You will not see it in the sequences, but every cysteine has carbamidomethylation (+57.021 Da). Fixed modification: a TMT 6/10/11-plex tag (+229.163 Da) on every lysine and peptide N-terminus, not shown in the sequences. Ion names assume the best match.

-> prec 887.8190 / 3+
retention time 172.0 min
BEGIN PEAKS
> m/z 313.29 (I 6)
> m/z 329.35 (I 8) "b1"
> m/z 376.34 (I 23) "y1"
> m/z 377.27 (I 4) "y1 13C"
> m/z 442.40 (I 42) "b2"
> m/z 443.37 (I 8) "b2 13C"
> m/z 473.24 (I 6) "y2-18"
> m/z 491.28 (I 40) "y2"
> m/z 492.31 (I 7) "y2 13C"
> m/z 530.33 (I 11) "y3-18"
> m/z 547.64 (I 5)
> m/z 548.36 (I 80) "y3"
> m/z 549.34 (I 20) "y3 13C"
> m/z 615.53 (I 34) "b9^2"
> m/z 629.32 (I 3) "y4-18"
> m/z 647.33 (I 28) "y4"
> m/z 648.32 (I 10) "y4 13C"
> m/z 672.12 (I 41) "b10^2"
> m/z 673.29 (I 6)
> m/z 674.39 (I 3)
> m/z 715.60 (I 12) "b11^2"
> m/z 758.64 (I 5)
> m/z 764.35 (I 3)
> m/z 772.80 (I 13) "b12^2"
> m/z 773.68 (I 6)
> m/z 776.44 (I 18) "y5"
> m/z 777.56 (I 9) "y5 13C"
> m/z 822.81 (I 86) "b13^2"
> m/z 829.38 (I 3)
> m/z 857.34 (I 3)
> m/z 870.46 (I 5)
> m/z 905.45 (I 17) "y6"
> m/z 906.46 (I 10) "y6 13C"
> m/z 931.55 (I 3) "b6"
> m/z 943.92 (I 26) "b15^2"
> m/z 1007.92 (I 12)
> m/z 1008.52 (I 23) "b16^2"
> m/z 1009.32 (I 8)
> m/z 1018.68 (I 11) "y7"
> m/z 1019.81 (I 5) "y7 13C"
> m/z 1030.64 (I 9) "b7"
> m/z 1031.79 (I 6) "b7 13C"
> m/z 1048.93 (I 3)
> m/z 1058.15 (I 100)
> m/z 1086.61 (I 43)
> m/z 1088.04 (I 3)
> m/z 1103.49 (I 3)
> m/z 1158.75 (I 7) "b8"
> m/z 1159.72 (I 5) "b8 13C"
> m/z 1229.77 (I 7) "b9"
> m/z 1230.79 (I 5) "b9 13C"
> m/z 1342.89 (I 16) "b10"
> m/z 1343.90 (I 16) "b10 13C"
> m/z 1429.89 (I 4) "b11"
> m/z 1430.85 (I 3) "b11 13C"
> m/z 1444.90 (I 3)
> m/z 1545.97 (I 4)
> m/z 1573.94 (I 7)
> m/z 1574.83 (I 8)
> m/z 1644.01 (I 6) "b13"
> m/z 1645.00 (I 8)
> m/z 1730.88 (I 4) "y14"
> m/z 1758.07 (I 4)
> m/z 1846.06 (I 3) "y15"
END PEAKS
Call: VIPYNDVQALSDVLEEVGDK
P(correct): 0.99
Mods: only the fixed ones; Matched intensity: 73%; Protein: Ornithine aminotransferase (PAPYR_2291, A0ABQ8URU6); Species: Paratrimastix pyriformis

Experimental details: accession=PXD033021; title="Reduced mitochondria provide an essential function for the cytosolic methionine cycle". Sample species: Paratrimastix pyriformis. Sample conditions: material: cells; tmt channels: differential centrifugation subcellular fractions (LOPIT). Peptides were produced with trypsin as the protease. The fragmentation method was CID, and the measurements were made on Orbitrap Fusion. Low-resolution MS/MS; allow 0.5 m/z on fragment masses.